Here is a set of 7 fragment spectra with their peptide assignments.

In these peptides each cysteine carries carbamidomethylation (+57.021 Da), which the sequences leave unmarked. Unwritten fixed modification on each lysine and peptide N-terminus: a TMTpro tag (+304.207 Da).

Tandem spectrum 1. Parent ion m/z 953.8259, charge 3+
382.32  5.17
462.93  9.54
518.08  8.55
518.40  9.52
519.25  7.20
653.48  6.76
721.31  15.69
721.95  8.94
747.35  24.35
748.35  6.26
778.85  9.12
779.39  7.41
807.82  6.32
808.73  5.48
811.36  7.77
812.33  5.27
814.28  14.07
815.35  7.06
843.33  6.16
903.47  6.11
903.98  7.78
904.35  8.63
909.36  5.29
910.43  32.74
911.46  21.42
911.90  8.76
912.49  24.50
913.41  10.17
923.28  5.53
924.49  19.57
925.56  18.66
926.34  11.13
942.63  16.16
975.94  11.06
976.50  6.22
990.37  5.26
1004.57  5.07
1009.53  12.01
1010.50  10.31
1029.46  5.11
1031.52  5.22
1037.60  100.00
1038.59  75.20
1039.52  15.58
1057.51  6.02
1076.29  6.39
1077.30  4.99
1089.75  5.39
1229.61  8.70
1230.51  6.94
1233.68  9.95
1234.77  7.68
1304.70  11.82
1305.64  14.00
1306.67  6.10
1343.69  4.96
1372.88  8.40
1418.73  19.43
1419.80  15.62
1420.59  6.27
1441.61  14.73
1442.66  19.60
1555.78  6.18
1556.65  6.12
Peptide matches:
* MDIFLLPVANPDGYVYTQTQNR, 0.99
Modifications: only the fixed ones | Chemical formula: C123[13C]7H200N30[15N]2O38S | Bond coverage: 10 of 21 | Organism: Homo sapiens | Stretches of unproven order: M1-F4, P7-V8, P11-D12, G13-V15, T17-Q18, T19-R22
Peak annotations:
- b5^2+, 462.93
- y4, 518.40
- y12^2+, 721.31
- y6, 747.35
- y6 isotope, 748.35
- y13^2+, 778.85
- b4, 811.36
- b4 isotope, 812.33
- y14^2+, 814.28
- y7, 910.43
- y7 isotope, 911.46
- y16^2+, 911.90
- b5, 924.49
- b15^2+, 975.94
- y8 or a6, 1009.53
- b6, 1037.60
- b6 isotope, 1038.59
- y10, 1229.61
- y10 isotope, 1230.51
- b8, 1233.68
- b8 isotope, 1234.77
- b9, 1304.70
- b10, 1418.73
- b10 isotope, 1419.80
- y12, 1441.61
- y13, 1555.78
- y13 isotope, 1556.65

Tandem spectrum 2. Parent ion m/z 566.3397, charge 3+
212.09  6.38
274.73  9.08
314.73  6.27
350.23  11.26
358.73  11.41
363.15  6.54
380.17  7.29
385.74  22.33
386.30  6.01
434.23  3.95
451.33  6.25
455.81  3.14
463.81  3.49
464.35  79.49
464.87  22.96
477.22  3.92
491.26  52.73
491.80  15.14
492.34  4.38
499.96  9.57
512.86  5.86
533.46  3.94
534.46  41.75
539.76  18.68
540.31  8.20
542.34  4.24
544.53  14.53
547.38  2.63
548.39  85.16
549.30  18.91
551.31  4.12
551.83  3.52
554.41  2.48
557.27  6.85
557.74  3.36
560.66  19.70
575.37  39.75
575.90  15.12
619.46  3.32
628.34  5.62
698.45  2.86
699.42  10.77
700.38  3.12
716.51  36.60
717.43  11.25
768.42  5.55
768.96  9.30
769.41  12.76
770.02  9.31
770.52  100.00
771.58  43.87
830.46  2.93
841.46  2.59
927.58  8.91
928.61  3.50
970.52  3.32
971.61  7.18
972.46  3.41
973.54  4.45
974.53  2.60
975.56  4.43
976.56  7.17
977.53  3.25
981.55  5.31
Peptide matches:
* SVHAAPNPAPK, 0.90
Modifications: only the fixed ones | Chemical formula: C64[13C]14H127N17[15N]4O20 | Bond coverage: 8 of 10 | Organism: Homo sapiens | Stretches of unproven order: S1-H3
Peak annotations:
- y2^2+, 274.73
- b4^2+, 350.23
- y4^2+, 358.73
- b5^2+, 385.74
- y1, 451.33
- y6^2+, 464.35
- b2 or b7^2+, 491.26
- y7^2+, 499.96
- b8^2+, 539.76
- y2, 548.39
- y2 isotope, 549.30
- precursor-18^3+, 560.66
- b9^2+, 575.37
- y3, 619.46
- b3, 628.34
- y4-18, 698.45
- b4, 699.42
- b4 isotope, 700.38
- y4, 716.51
- y4 isotope, 717.43
- b5, 770.52
- b5 isotope, 771.58
- y5, 830.46
- y6, 927.58
- y6 isotope, 928.61
- b7, 981.55

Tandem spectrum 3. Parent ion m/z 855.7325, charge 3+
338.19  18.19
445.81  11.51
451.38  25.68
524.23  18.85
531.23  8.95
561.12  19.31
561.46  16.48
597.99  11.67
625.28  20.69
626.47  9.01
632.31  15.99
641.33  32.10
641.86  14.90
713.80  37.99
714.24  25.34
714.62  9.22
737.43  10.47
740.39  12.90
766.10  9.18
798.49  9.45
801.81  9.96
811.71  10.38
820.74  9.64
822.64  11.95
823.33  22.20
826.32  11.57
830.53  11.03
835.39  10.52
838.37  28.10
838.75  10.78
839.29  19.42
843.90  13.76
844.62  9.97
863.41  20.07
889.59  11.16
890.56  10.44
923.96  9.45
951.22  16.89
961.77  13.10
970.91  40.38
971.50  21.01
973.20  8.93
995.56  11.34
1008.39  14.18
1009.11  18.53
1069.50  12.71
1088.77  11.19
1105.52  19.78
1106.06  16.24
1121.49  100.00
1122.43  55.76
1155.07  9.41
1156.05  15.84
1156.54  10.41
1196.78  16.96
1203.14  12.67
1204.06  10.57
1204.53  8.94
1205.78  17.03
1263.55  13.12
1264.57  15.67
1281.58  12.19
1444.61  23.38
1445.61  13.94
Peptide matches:
* LGDCISEDSYPDGNITWYR, 0.90
Modifications: only the fixed ones | Chemical formula: C106[13C]7H166N26[15N]2O38S | Bond coverage: 6 of 18 | Organism: Homo sapiens | Stretches of unproven order: L1-I5, S6-S9, P11-I15, Y18-R19
Peak annotations:
- y2, 338.19
- y3, 524.23
- y9^2+, 561.12
- y4, 625.28
- y4 isotope, 626.47
- b9-18^2+, 632.31
- b9^2+, 641.33
- b10-18^2+, 713.80
- y6-17 or a5, 835.39
- b5, 863.41
- b15^2+, 970.91
- b17-18^2+, 1105.52
- y9, 1121.49
- y9 isotope, 1122.43
- b9-18, 1263.55
- b9, 1281.58
- b10, 1444.61
- b10 isotope, 1445.61

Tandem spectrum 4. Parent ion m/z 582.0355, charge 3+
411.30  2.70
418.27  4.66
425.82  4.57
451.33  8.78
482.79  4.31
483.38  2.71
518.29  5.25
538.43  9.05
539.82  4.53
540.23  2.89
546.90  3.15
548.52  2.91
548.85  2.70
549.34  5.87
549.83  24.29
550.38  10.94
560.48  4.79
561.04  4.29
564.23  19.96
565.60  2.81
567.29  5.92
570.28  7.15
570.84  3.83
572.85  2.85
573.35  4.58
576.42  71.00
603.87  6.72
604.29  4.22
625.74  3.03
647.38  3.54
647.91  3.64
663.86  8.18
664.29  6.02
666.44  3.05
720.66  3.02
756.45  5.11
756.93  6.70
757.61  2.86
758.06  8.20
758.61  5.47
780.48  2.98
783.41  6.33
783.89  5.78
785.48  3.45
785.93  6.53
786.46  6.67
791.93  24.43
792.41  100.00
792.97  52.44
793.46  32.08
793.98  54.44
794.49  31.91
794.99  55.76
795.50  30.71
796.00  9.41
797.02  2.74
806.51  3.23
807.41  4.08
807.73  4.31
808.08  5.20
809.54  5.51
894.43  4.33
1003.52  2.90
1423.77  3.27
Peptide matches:
* LKNNQSK, 0.90
Modifications: only the fixed ones | Chemical formula: C58[13C]21H137N15[15N]6O21 | Bond coverage: 6 of 6 | Stretches of unproven order: none
Peak annotations:
- b1, 418.27
- y1, 451.33
- y2, 538.43
- b4^2+, 539.82
- precursor-18^3+, 576.42
- b5^2+, 603.87
- b6^2+, 647.38
- y6^2+, 663.86
- y3, 666.44
- y4, 780.48
- y5, 894.43

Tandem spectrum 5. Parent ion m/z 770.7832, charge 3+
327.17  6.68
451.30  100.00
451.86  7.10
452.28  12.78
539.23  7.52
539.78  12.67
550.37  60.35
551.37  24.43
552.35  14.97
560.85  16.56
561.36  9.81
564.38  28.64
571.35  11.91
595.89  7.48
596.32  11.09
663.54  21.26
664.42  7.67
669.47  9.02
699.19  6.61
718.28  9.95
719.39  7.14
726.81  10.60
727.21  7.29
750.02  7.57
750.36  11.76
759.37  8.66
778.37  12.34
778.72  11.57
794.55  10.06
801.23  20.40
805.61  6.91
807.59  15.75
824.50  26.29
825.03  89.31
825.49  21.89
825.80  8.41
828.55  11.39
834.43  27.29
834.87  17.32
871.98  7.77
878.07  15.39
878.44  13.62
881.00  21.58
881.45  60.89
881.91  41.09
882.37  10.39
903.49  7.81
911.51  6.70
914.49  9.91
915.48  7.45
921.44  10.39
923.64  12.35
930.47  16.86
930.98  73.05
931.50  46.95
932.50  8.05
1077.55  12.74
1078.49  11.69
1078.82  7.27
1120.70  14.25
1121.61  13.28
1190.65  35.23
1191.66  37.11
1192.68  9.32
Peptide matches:
* LGDQPVYLPTQMLVK, 0.99
Modifications: only the fixed ones | Chemical formula: C94[13C]14H178N20[15N]4O28S | Bond coverage: 8 of 14 | Organism: Homo sapiens | Stretches of unproven order: L1-Q4, P5-V6, P9-Q11
Peak annotations:
- y1, 451.30
- b7^2+, 539.78
- y2, 550.37
- y2 isotope, 551.37
- y7^2+, 560.85
- b8^2+, 596.32
- y3, 663.54
- y3 isotope, 664.42
- y9^2+, 699.19
- b4, 718.28
- b11-18^2+, 750.02
- b11^2+, 759.37
- y4, 794.55
- b12^2+, 824.50
- b13-18^2+, 871.98
- b13^2+, 881.45
- b6, 914.49
- b6 isotope, 915.48
- b14^2+, 930.98
- b7, 1077.55
- y7, 1120.70
- b8, 1190.65

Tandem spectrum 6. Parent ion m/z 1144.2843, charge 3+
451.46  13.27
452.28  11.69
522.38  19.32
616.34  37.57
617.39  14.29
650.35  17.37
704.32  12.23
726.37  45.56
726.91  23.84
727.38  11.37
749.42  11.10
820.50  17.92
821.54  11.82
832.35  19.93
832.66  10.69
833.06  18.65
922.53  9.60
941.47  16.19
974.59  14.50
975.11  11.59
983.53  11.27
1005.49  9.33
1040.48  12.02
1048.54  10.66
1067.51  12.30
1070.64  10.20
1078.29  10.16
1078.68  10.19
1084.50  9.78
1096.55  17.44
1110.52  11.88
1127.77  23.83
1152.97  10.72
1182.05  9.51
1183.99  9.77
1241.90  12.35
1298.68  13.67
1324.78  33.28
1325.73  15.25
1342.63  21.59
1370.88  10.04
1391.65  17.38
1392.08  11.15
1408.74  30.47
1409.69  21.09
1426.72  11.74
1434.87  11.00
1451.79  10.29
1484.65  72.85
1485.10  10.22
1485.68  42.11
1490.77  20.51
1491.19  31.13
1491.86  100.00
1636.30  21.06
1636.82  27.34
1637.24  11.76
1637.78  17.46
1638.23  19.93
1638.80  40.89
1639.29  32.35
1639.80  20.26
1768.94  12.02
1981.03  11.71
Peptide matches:
* FLEVQYLTGGLIEPDTPGRVPLDEALQR, 0.90
Modifications: only the fixed ones | Chemical formula: C149[13C]7H249N37[15N]2O47 | Bond coverage: 9 of 27 | Organism: Homo sapiens | Stretches of unproven order: L2-Y6, L7-T8, G9-I12, P14-D15, T16-R19, P21-D23, E24-R28
Peak annotations:
- y5, 616.34
- y5 isotope, 617.39
- y13^2+, 726.37
- y15^2+, 832.35
- y8, 941.47
- y9, 1040.48
- b6-17 or y20^2+, 1067.51
- b6, 1084.50
- b8, 1298.68
- b23^2+, 1408.74
- y13, 1451.79
- y27^2+, 1490.77
- b12, 1638.80

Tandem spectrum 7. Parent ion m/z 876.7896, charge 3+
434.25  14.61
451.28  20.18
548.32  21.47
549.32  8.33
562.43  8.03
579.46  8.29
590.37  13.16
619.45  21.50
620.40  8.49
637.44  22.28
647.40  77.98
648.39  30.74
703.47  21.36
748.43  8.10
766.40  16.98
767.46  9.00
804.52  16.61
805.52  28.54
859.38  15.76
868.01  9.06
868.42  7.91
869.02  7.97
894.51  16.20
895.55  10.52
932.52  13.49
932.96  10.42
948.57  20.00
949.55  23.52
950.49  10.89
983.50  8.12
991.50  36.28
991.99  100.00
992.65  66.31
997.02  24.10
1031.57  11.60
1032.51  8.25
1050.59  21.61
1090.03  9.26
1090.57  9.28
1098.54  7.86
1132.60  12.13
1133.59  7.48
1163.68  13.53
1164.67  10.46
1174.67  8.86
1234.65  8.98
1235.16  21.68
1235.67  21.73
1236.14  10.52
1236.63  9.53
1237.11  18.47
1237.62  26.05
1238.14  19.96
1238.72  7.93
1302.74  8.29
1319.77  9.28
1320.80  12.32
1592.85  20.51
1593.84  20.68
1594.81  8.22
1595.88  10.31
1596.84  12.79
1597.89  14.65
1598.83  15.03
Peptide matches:
* ENVPPGPEVCITHQEGEK, 0.99
Modifications: only the fixed ones | Chemical formula: C101[13C]14H184N26[15N]4O37S | Bond coverage: 10 of 17 | Organism: Homo sapiens | Stretches of unproven order: P4-V9, C10-I11, G16-E17
Peak annotations:
- b1, 434.25
- y1, 451.28
- b2, 548.32
- b2 isotope, 549.32
- a3 or y3-18, 619.45
- y3, 637.44
- b3, 647.40
- b3 isotope, 648.39
- y9^2+, 703.47
- y4-18, 748.43
- y4, 766.40
- y4 isotope, 767.46
- b13^2+, 868.01
- y5, 894.51
- y5 isotope, 895.55
- y15^2+, 991.99
- y6, 1031.57
- y6 isotope, 1032.51
- y17^2+, 1098.54
- y7, 1132.60
- y7 isotope, 1133.59
- b12, 1597.89
- b12 isotope, 1598.83

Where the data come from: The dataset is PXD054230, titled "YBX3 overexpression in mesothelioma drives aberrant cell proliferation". The sample originates from Homo sapiens. Sample conditions: material: cultured cells; mixed conditions: mesothelioma patient-derived cell lines 7T, 8T, 13T and healthy primary control cells. Proteolytic enzyme: trypsin. Acquired on Orbitrap Fusion Lumos with CID. Expect fragment mass errors of up to 0.5 m/z.